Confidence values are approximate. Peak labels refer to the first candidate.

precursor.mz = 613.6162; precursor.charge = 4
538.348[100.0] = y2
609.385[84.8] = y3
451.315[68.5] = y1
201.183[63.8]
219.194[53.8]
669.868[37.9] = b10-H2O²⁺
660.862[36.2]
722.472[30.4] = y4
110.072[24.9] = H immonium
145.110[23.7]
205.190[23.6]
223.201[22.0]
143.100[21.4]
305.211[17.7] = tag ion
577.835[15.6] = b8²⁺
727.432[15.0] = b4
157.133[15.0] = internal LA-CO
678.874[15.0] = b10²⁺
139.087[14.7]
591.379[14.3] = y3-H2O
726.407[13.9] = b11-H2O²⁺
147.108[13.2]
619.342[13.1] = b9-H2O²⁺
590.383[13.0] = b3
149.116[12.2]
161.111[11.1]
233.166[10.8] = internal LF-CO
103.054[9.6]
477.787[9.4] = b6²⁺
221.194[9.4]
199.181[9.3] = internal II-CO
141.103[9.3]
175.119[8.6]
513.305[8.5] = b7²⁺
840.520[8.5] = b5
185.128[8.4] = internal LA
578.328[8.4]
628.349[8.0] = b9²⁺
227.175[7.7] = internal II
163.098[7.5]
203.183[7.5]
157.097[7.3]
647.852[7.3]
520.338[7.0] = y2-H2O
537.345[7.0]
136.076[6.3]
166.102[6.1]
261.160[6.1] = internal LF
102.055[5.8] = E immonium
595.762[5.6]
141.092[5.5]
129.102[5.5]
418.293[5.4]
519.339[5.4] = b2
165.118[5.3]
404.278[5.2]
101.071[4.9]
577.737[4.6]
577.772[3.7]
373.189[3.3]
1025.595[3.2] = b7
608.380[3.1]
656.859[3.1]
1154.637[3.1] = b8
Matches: {"(itraq8)-TLAHLNAETTLFIIASK(itraq8)": "99%"}
Elemental formula: C98[13C]14H187N27[15N]2O31
Monoisotopic mass: 2450.4358 Da
Intensity explained: 57%
Bond coverage: 13 of 16
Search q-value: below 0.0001
Observed mass: 2450.436 Da
Stretches of unproven order: T1-L2, L11-I13

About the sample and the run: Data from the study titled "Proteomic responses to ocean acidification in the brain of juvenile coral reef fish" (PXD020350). Derived from Acanthochromis polyacanthus. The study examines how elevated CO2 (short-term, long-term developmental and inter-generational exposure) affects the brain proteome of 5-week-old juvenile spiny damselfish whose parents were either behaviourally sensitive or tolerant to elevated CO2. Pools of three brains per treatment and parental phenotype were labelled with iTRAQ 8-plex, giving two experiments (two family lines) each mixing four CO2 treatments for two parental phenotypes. The sample: material: whole brain; time: juvenile, 5 weeks old; extract: protein, tryptic peptides, SCX fractionated; mixed channels: control and elevated CO2 (short-term, long-term, inter-generational) for sensitive and tolerant parental phenotypes. Proteins were proteolysed with trypsin. Instrument used: Q Exactive HF.